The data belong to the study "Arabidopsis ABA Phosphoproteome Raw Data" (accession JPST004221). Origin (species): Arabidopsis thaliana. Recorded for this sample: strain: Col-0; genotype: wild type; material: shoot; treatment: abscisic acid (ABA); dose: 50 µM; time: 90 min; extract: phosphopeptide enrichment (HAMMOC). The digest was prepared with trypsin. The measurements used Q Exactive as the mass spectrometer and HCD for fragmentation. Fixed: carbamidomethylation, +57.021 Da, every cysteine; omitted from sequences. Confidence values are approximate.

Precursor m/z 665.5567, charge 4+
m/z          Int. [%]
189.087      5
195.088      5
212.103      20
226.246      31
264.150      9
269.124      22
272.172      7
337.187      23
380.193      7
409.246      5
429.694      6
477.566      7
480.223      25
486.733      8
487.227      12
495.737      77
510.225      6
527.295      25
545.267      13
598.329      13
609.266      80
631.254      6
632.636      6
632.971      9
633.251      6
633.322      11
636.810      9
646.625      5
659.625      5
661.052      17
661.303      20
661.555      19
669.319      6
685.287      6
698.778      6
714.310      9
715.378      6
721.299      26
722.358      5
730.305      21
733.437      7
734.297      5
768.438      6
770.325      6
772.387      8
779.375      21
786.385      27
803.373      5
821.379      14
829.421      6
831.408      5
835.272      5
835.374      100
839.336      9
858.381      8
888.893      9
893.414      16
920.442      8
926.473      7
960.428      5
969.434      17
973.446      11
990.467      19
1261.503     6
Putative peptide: IEHM(ox)DAGS(ph)PARPTPIPNGIEAM(ox)SR [90%]
Mods: oxidation on M4, phosphorylation on S8 and oxidation on M22 | Elemental formula: C107H176N33O40PS2 | Calculated monoisotopic mass: 2658.1931 Da | Matched intensity: 69% | Bonds covered: 9 of 23 | Observed mass: 2658.198 Da | Residues whose order the peaks leave open: I1-H3, M4-R11, P12-T13, P14-I15, A21-R24
Fragment matches: 480.223: y4, 609.266: y5, 722.358: y6, 779.375: y7, 893.414: y8, 990.467: y9, 495.737: y9^2, 380.193: b3, 1261.503: b11, 631.254: b11^2, 730.305: b13^2, 835.374: b15^2, 969.434: b18^2, 646.625: b18^3, 545.267: y5-CH4SO, 715.378: y7-CH4SO, 829.421: y8-CH4SO, 926.473: y9-CH4SO, 973.446: y9-NH3, 486.733: y9-H2O^2, 487.227: y9-NH3^2, 839.336: b8-H3PO4, 721.299: b13-H2O^2, 786.385: b15-H3PO4^2, 920.442: b18-H3PO4^2, 960.428: b18-H2O^2, 661.052: precursor-H2O^4, 661.303: precursor-NH3^4, 212.103: internal PN, 269.124: internal PNG, 409.246: internal PTPI, 661.555: precursor-NH3^4+i